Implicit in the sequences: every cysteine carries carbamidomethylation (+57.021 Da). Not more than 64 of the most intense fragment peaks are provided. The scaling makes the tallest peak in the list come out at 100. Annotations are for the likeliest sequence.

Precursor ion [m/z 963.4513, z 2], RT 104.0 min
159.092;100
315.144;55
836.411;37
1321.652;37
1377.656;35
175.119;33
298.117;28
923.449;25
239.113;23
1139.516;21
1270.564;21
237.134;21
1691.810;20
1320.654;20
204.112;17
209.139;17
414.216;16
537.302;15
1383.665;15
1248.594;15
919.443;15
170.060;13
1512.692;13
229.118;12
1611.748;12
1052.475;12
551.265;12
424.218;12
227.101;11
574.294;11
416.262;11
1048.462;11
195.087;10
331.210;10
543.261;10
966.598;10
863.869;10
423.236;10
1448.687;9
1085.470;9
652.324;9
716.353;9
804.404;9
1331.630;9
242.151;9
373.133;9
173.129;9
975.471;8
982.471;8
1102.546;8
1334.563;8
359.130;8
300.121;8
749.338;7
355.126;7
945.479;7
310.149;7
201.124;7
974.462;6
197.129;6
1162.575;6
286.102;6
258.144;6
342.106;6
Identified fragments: y4 = 424.218 | y5 = 537.302 | y6 = 652.324 | y8 = 836.411 | y9 = 923.449 | y10 = 1052.475 | y11 = 1139.516 | y12 = 1270.564 | y13 = 1383.665 | y14 = 1512.692 | y15 = 1611.748 | b2 = 315.144 | b3 = 414.216 | b4 = 543.261 | b2-NH3 = 298.117 | internal VE-CO = 201.124 | internal VE = 229.118 | imm. W = 159.092
Candidates: {"WQVEIMSESPSDLGGYK": "99%"}
Monoisotopic mass: 1924.8877 Da | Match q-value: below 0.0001 | Protein match: Peptide chain release factor 1 (prfA, Q1LIF3) | Position in protein: 144-160 | Taxon: Cupriavidus metallidurans | Precursor neutral mass: 1924.888 Da | Stretches of unproven order: W1-Q2, P10-S11, G14-K17

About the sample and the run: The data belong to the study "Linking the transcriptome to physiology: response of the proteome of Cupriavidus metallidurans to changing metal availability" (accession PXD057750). The origin of the sample is Cupriavidus metallidurans CH34. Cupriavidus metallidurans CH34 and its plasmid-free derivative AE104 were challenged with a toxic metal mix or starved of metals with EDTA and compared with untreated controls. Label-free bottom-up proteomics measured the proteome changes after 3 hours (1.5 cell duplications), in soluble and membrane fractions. Experimental condition: medium: Tris-buffered mineral salt medium with sodium gluconate. The proteins underwent trypsin digestion. Instrument: Orbitrap Exploris 480, HCD.